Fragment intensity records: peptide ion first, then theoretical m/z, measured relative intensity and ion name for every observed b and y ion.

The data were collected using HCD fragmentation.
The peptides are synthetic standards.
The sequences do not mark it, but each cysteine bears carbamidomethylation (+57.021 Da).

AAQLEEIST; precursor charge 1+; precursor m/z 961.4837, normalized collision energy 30
<p m="143.081" h="40"/> = b2
<p m="207.098" h="60"/> = y2
<p m="271.140" h="739"/> = b3
<p m="384.224" h="539"/> = b4
<p m="513.267" h="629"/> = b5
<p m="642.309" h="999"/> = b6
<p m="755.393" h="240"/> = b7
<p m="842.425" h="70"/> = b8

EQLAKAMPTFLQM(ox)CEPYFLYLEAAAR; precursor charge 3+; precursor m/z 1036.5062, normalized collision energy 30
<p m="175.119" h="48"/> = y1
<p m="246.156" h="24"/> = y2
<p m="258.108" h="108"/> = b2
<p m="317.193" h="24"/> = y3
<p m="371.193" h="24"/> = b3
<p m="388.230" h="108"/> = y4
<p m="517.273" h="120"/> = y5
<p m="570.325" h="24"/> = b5
<p m="630.357" h="156"/> = y6
<p m="641.362" h="84"/> = b6
<p m="657.348" h="84"/> = y11^2+
<p m="753.378" h="36"/> = b13^2+
<p m="772.402" h="120"/> = b7
<p m="793.420" h="325"/> = y7
<p m="869.455" h="24"/> = b8
<p m="906.504" h="289"/> = y8
<p m="970.503" h="36"/> = b9
<p m="1053.573" h="241"/> = y9
<p m="1117.571" h="36"/> = b10
<p m="1216.636" h="96"/> = y10
<p m="1230.655" h="36"/> = b11
<p m="1313.689" h="999"/> = y11
<p m="1358.714" h="36"/> = b12
<p m="1442.731" h="169"/> = y12
<p m="1602.762" h="144"/> = y13

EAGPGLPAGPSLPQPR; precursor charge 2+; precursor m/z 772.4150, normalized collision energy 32
<p m="272.172" h="30"/> = y2
<p m="412.183" h="20"/> = b5
<p m="497.283" h="200"/> = y4
<p m="510.285" h="140"/> = y10^2+
<p m="525.267" h="90"/> = b6
<p m="566.827" h="20"/> = y11^2+
<p m="610.367" h="10"/> = y5
<p m="643.864" h="30"/> = y13^2+
<p m="672.375" h="20"/> = y14^2+
<p m="794.452" h="70"/> = y7
<p m="851.473" h="120"/> = y8
<p m="922.510" h="50"/> = y9
<p m="1019.563" h="999"/> = y10
<p m="1132.647" h="20"/> = y11
<p m="1189.669" h="20"/> = y12

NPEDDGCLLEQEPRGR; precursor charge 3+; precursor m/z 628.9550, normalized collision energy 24
<p m="212.103" h="195"/> = b2
<p m="243.151" h="73"/> = y4^2+
<p m="307.672" h="24"/> = y5^2+
<p m="341.146" h="122"/> = b3
<p m="371.701" h="98"/> = y6^2+
<p m="436.223" h="292"/> = y7^2+
<p m="456.173" h="49"/> = b4
<p m="485.294" h="24"/> = y4
<p m="492.765" h="390"/> = y8^2+
<p m="549.307" h="366"/> = y9^2+
<p m="571.199" h="24"/> = b5
<p m="657.833" h="682"/> = y11^2+
<p m="715.346" h="414"/> = y12^2+
<p m="772.860" h="999"/> = y13^2+
<p m="837.381" h="634"/> = y14^2+
<p m="885.907" h="98"/> = y15^2+

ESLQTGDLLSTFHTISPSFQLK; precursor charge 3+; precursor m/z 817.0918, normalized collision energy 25
<p m="147.113" h="20"/> = y1
<p m="217.082" h="70"/> = b2
<p m="260.197" h="20"/> = y2
<p m="330.166" h="40"/> = b3
<p m="458.225" h="60"/> = b4
<p m="559.272" h="30"/> = b5
<p m="579.319" h="20"/> = y10^2+
<p m="703.377" h="50"/> = y12^2+
<p m="719.409" h="80"/> = y6
<p m="746.893" h="210"/> = y13^2+
<p m="803.435" h="160"/> = y14^2+
<p m="806.441" h="90"/> = y7
<p m="859.977" h="140"/> = y15^2+
<p m="917.491" h="120"/> = y16^2+
<p m="919.525" h="30"/> = y8
<p m="946.002" h="719"/> = y17^2+
<p m="996.525" h="999"/> = y18^2+
<p m="1020.572" h="60"/> = y9
<p m="1060.555" h="260"/> = y19^2+
<p m="1117.097" h="60"/> = y20^2+
<p m="1157.631" h="40"/> = y10
<p m="1304.700" h="20"/> = y11

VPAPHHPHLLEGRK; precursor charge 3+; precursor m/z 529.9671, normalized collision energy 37
<p m="147.113" h="200"/> = y1
<p m="197.128" h="200"/> = b2
<p m="268.166" h="60"/> = b3
<p m="360.235" h="120"/> = y3
<p m="426.756" h="100"/> = y7^2+
<p m="475.283" h="240"/> = y8^2+
<p m="489.278" h="90"/> = y4
<p m="543.812" h="210"/> = y9^2+
<p m="602.362" h="300"/> = y5
<p m="612.341" h="220"/> = y10^2+
<p m="660.868" h="450"/> = y11^2+
<p m="696.386" h="150"/> = y12^2+
<p m="715.446" h="260"/> = y6
<p m="744.913" h="70"/> = y13^2+
<p m="852.505" h="130"/> = y7
<p m="949.558" h="999"/> = y8
<p m="1086.617" h="200"/> = y9

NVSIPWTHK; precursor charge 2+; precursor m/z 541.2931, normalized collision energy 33
<p m="147.113" h="70"/> = y1
<p m="214.119" h="340"/> = b2
<p m="284.172" h="230"/> = y2
<p m="301.151" h="90"/> = b3
<p m="334.679" h="60"/> = y5^2+
<p m="385.219" h="170"/> = y3
<p m="571.299" h="60"/> = y4
<p m="668.352" h="999"/> = y5
<p m="781.436" h="100"/> = y6
<p m="868.468" h="460"/> = y7